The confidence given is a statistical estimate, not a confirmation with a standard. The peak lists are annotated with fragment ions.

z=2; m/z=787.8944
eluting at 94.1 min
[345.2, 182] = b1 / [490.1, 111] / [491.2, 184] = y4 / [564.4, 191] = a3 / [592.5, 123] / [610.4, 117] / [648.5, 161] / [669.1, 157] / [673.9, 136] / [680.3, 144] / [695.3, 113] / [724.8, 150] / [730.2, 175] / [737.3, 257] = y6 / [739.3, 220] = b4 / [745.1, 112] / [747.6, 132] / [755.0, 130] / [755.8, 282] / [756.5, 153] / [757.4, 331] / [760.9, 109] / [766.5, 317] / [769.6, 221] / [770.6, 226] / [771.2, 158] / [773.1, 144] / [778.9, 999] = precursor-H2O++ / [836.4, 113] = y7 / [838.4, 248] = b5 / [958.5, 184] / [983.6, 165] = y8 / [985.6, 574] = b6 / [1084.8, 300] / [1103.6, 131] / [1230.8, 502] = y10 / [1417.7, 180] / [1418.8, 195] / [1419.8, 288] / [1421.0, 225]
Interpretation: [TMT6plex]-DSC[Carbamidomethyl]FVFVSQTR (firm)
Modified residues: a TMT 6/10/11-plex tag on the N-terminus and carbamidomethylation on C3
Matched intensity: 41%
Cleavages seen: 6 of 10
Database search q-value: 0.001
Protein's organism: Paratrimastix pyriformis
Precursor neutral mass: 1573.774 Da
Order not shown by the fragments: S2-C3, S8-R11

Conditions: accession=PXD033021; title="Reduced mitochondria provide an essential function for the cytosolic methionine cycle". Source organism: Paratrimastix pyriformis. Sample details: material: cells; tmt channels: differential centrifugation subcellular fractions (LOPIT). The digest was prepared with trypsin. The fragmentation method was CID, and the measurements were made on Orbitrap Fusion. The fragment scans are low resolution (about ±0.5 m/z).